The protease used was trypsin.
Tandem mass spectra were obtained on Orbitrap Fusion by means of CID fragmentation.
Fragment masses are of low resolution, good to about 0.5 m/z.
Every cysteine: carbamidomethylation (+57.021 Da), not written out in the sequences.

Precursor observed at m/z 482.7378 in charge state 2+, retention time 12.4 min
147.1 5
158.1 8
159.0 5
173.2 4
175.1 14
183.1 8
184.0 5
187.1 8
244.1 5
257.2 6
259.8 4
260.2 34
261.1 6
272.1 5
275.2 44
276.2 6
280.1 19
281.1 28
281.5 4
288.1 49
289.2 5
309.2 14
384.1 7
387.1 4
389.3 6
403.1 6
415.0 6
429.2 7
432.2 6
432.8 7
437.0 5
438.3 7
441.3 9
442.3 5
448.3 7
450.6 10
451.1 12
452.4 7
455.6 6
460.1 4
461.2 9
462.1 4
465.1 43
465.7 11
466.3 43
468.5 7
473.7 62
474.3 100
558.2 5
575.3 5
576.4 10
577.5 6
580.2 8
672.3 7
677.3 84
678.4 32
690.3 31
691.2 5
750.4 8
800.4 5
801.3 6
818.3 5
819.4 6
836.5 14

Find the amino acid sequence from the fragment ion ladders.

Precursor: m/z 482.7378; charge: 2+; neutral mass: 963.461 Da.

In the y series, reading runs from the C-terminus and begins at water plus a proton (19.018):
y1 147.1: +128.1 = K/Q
y2 275.2: +128.1 = K/Q
y ion 461.2: +186.0 = a gap that may be W, or A + D, or E + G, or S + V (this step gives no order)
y ion 576.4: +115.2 = D
y ion 677.3: +100.9 = T
Delta mass, final y ion to intact peptide (MH+): 287.2 = a gap that may be M + R, or T + W (this step gives no order)

b series (read from the N-terminus; start 1.007, a proton):
b2 288.1: +287.1 = a gap that may be M + R, or T + W (this step gives no order)
b3 389.3: +101.2 = T
b ion 575.3: +186.0 = a gap that may be W, or A + D, or E + G, or S + V (this step gives no order)
b ion 690.3: +115.0 = D
b ion 818.3: +128.0 = K/Q
MH+ less water exceeds the last b ion by 128.2, corresponding to K/Q

Across the two ladders, b 575.3 to the complement of y 461.2: 71.0 = A

That gives (287.1 Da)TDAD(K/Q)(K/Q); these steps do not settle the rest.

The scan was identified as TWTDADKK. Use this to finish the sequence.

- TW: calculated 287.127, observed 287.1
The whole peptide comes to 963.466 Da, against 963.461 measured.

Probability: 0.99
Peak annotations: {"y1": 147.1, "y2": 275.2, "y4": 461.2, "y5": 576.4, "y6": 677.3, "y7²⁺": 432.2, "b2": 288.1, "b3": 389.3, "b5": 575.3, "b6": 690.3, "b7": 818.3, "y2-H2O": 257.2, "b6-H2O": 672.3, "b7-H2O": 800.4, "b7-NH3": 801.3, "a2": 260.2, "parent-H2O²⁺": 473.7, "y6 13C": 678.4, "b6 13C": 691.2}